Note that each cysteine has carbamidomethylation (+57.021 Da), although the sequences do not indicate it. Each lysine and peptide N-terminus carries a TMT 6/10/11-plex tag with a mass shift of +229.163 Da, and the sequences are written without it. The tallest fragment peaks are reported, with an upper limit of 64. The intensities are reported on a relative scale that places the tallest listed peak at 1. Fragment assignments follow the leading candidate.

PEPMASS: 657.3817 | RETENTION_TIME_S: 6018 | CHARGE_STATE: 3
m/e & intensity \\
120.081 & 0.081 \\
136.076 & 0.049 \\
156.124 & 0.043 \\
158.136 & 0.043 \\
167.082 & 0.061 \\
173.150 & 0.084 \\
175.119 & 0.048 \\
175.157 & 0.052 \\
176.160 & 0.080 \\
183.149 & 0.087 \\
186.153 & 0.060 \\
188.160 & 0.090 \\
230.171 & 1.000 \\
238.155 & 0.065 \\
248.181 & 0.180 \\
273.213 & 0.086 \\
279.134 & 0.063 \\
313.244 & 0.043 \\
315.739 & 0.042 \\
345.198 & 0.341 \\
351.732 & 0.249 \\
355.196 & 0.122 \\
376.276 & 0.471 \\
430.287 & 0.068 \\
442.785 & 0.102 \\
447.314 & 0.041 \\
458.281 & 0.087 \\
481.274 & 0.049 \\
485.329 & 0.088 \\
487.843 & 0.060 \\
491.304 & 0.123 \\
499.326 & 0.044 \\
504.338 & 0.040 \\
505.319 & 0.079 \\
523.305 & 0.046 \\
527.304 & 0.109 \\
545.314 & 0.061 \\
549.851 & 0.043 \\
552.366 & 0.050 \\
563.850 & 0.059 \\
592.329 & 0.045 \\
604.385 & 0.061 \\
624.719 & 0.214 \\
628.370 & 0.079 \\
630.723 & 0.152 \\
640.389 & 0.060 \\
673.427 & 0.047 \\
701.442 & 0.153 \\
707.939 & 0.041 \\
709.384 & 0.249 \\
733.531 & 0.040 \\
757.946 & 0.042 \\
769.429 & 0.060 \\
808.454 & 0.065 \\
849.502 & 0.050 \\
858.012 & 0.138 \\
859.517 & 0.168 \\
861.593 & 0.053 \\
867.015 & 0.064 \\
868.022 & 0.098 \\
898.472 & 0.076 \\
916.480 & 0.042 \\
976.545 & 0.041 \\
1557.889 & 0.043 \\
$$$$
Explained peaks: 230.171 is cleaved tag; 345.198 is b1; 376.276 is y1; 430.287 is a2; 458.281 is b2; 487.843 is y4^2; 527.304 is b3-H3PO4; 552.366 is y5^2; 624.719 is p-H3PO4^3; 640.389 is b4-H3PO4; 673.427 is y7^2; 707.939 is y8-H3PO4^2; 733.531 is y2; 769.429 is b5-H3PO4; 861.593 is y3; 898.472 is b6-H3PO4
Sequence: DLS[Phospho]LEEIQKK 0.99
PTMs: phosphorylation on S3
Molecular formula: C76[13C]12H152N16[15N]3O28P
Backbone bonds with an ion: 8 of 9
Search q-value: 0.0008

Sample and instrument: The origin of the sample is Mus musculus. Conditions of this sample: material: cultured cortical neurons; time: 14-15 days in vitro; medium: Basal Medium Eagle with B-27, FBS, glucose, L-glutamine; extract: phosphopeptide enrichment; mixed conditions: control vector (channels 126-128C) and Slk knockdown shRNA (channels 129N-131). The digest was prepared with trypsin. These are HCD spectra acquired on Q Exactive.